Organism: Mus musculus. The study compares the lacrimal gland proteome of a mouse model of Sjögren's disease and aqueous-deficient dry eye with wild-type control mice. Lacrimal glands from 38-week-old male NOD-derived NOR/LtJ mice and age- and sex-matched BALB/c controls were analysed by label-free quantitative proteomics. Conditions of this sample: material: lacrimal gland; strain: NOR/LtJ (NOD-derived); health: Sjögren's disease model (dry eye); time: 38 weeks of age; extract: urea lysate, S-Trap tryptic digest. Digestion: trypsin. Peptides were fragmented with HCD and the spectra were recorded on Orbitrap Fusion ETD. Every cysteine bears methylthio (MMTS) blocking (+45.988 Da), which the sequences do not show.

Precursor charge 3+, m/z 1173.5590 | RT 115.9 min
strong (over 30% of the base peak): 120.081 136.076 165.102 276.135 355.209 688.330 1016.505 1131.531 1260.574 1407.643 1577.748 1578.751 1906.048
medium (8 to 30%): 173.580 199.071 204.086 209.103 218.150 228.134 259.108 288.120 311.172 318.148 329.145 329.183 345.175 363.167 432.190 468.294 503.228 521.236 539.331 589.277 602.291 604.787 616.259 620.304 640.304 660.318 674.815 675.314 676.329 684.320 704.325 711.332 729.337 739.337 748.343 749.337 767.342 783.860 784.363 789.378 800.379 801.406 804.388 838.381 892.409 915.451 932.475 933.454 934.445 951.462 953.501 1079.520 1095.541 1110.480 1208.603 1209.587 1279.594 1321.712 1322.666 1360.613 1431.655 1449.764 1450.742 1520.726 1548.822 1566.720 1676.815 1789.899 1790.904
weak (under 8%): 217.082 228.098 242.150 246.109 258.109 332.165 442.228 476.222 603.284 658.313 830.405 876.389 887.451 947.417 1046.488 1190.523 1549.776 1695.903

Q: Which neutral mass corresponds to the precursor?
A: Subtract 1.00728 from the m/z and multiply the result by 3: 3517.655 Da.

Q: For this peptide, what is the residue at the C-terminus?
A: Lysine (K).

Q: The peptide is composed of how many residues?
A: It contains 32 residues.

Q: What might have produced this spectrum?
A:
1. FQSSAVM[Oxidation]ALQEASEAYLVGLFEDTNLCAIHAK, probability 99%

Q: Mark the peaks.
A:
120.081,immonium F
136.076,immonium Y
199.071,int. SE-H2O
209.103,int. HA
217.082,int. SE
218.150,y2
228.098,int. SSA-H2O
228.134,int. NL
242.150,int. LQ
246.109,int. SSA
258.109,int. QE
259.108,b2-NH3
276.135,b2
288.120,int. EAS
311.172,int. TNL-H2O
318.148,int. AVM[Oxidation]
329.145,int. QEA
329.183,int. TNL
332.165,int. M[Oxidation]AL
345.175,int. SSAV
355.209,y3
363.167,b3
432.190,b4-H2O
442.228,int. ALQE
468.294,y4
503.228,b5-H2O
521.236,b5
539.331,y5
602.291,b6-H2O
603.284,b6-NH3
620.304,b6
688.330,y6
704.325,y12++
749.337,b7-H2O
767.342,b7
789.378,y14++
801.406,y7
830.405,y15-NH3++
838.381,b8
915.451,y8
933.454,b9-H2O
951.462,b9
1016.505,y9
1079.520,b10
1131.531,y10
1260.574,y11
1279.594,b12
1407.643,y12
1520.726,y13
1566.720,b15
1577.748,y14
1578.751,y29++
1676.815,y15
1789.899,y16
1790.904,y16 isotope

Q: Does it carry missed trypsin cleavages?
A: No missed cleavages.

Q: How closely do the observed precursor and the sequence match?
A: Theoretical m/z 1173.5595; mass error -0.5 ppm.

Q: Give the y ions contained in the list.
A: y2, y3, y4, y5, y6, y7, y8, y9, y10, y11, y12, y13, y14, y15, y16 and y29.